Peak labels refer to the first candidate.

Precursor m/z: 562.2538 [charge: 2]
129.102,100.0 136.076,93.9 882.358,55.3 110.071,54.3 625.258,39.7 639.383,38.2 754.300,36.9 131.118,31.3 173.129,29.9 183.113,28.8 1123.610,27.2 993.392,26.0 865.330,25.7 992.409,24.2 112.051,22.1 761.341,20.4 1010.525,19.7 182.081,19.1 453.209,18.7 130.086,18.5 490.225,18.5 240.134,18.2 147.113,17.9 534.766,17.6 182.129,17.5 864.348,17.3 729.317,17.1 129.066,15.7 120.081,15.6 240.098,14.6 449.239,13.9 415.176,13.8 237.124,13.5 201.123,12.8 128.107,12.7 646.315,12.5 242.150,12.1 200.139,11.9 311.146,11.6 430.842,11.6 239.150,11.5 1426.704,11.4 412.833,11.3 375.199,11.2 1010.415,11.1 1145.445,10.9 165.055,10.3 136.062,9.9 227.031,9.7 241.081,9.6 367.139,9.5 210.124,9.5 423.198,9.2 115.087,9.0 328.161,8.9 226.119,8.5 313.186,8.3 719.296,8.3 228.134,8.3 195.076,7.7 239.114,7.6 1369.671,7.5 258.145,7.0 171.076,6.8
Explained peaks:
imm. Y: 136.08
y1+: 182.08
b2+: 242.15
y3+: 453.21
y5+: 625.26
y6+: 754.30
y7-H2O+: 864.35
y7-NH3+: 865.33
y7+: 882.36
y8-H2O+: 992.41
y8-NH3+: 993.39
y8+: 1010.42
Putative peptide: IQQEGDRDY
Confidence: very high, 99%
Mods: none | Elemental formula: C46H70N14O19 | Calculated mass: 1122.4942 Da | Share of listed intensity explained: 30% | Backbone bonds with an ion: 6 of 8 | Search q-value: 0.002 | Protein: SR-related and CTD-associated factor 8 (SCAF8, Q9UPN6) | Stretches of unproven order: G5-D6, R7-D8

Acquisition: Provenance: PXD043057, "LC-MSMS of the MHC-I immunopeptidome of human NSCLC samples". The sample originates from Homo sapiens. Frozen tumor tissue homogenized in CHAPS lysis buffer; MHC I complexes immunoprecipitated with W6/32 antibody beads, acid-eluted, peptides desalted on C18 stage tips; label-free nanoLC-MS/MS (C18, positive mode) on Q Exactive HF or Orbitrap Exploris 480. The sample: material: lung tumor tissue; clinical group: non-small cell lung carcinoma; extract: MHC class I immunoprecipitation (W6/32), eluted peptides. Note that the peptides were measured with no protease digestion.